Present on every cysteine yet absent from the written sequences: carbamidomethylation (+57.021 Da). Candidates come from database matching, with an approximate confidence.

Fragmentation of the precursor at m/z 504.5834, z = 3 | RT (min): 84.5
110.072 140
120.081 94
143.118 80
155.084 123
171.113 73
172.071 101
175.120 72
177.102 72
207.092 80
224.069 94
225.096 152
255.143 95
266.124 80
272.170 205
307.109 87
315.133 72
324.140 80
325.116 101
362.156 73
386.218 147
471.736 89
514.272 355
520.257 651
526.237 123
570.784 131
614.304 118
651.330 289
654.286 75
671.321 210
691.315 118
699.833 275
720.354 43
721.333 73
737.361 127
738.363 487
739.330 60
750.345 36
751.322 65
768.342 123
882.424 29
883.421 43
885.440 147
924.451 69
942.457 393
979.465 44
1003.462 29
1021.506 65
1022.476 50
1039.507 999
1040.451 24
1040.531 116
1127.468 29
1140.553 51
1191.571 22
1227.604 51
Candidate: LGNSTPGFSHQNPR
Certainty: 0.99
Modified residues: none
Molecular formula: C64H98N22O21
Precursor error: +0.5 ppm
Share of listed intensity explained: 77%
Cleavages seen: 13 of 13
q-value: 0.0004
Precursor neutral mass: 1510.728 Da
Ion assignments:
110.072 140 immonium H
120.081 94 immonium F
143.118 80 a_2
155.084 123 internal PG
171.113 73 b_2
172.071 101 internal GN
175.120 72 y_1
177.102 72 n/a
207.092 80 n/a
224.069 94 n/a
225.096 152 n/a
255.143 95 y_2-NH3
266.124 80 internal HQ
272.170 205 y_2
307.109 87 n/a
315.133 72 n/a
324.140 80 n/a
325.116 101 n/a
362.156 73 n/a
386.218 147 y_3
471.736 89 y_8++
514.272 355 y_4
520.257 651 y_9++
526.237 123 n/a
570.784 131 y_10++
614.304 118 y_11++
651.330 289 y_5
654.286 75 n/a
671.321 210 y_12++
691.315 118 y_13-NH3++
699.833 275 y_13++
720.354 43 y_6-H2O
721.333 73 y_6-NH3
737.361 127 n/a
738.363 487 y_6
739.330 60 n/a
750.345 36 n/a
751.322 65 n/a
768.342 123 n/a
882.424 29 n/a
883.421 43 n/a
885.440 147 y_7
924.451 69 y_8-H2O
942.457 393 y_8
979.465 44 n/a
1003.462 29 n/a
1021.506 65 y_9-H2O
1022.476 50 y_9-NH3
1039.507 999 y_9
1040.451 24 n/a
1040.531 116 n/a
1127.468 29 n/a
1140.553 51 y_10
1191.571 22 n/a
1227.604 51 y_11

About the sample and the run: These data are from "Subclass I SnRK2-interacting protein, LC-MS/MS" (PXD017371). This sample is of Arabidopsis thaliana origin. Subclass I SnRK2-GFP or GFP-only expressing Arabidopsis seedlings were treated with mannitol and immunoprecipitated with anti-GFP beads to find interacting proteins. Identified by LC-MS/MS, with GFP-only plants as the control for nonspecific binders. Sample conditions: material: seedlings, GFP immunoprecipitate; extract: anti-GFP co-immunoprecipitation. The digest was prepared with trypsin. Data were collected on TripleTOF 5600.